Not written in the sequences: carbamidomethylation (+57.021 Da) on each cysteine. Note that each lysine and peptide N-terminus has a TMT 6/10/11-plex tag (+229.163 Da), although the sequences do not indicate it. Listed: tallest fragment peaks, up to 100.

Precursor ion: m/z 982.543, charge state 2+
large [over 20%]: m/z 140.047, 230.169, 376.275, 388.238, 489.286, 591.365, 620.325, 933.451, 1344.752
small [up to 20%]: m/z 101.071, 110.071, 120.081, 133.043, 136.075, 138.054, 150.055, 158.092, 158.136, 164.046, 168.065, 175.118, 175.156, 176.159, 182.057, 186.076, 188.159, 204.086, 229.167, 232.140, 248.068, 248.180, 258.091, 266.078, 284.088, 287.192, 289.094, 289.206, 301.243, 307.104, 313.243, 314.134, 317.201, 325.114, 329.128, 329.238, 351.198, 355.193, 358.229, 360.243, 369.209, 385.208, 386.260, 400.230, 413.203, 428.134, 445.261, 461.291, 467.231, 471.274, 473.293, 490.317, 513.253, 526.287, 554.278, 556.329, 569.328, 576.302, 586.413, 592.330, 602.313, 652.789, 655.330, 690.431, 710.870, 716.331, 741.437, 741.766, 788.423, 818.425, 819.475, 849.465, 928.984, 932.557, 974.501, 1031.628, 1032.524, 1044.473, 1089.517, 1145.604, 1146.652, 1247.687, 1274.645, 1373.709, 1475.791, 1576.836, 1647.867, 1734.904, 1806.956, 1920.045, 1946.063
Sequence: SATMPTDVLEVTNK
How sure: 0.99
Competing matches: none close
Theoretical neutral mass: 1963.0702 Da
Intensity explained: 58%
Bond coverage: 12 of 13
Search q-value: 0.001
From protein: RNA helicase (NEMVEDRAFT_v1g236625, A7RTJ5)
Protein positions: 219-232
Organism: Nematostella vectensis
Precursor neutral mass: 1963.071 Da
Specificity: one end was not made by the enzyme
Fragment annotation: {"230.169": "cleaved tag", "489.286": "b3", "620.325": "b4", "1344.752": "y10", "933.451": "b7", "376.275": "y1", "591.365": "y3", "388.238": "b2", "317.201": "b1", "1031.628": "y7", "690.431": "y4", "819.475": "y5", "932.557": "y6", "1274.645": "b10", "592.330": "a4", "490.317": "y2", "1032.524": "b8", "602.313": "b4-H2O", "461.291": "a3", "360.243": "a2", "1145.604": "b9", "1373.709": "b11", "471.274": "b3-H2O", "1475.791": "y11", "1146.652": "y8", "289.206": "a1", "1576.836": "y12", "314.134": "int PTD", "413.203": "int PTDV", "1647.867": "y13", "655.330": "int PTDVLE", "818.425": "b6", "473.293": "y2-NH3", "526.287": "int PTDVL"}

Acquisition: Material from Nematostella vectensis was analysed. Sample details: material: decellularized mesoglea (extracellular matrix). The proteins had been digested by trypsin. Instrument = Q Exactive.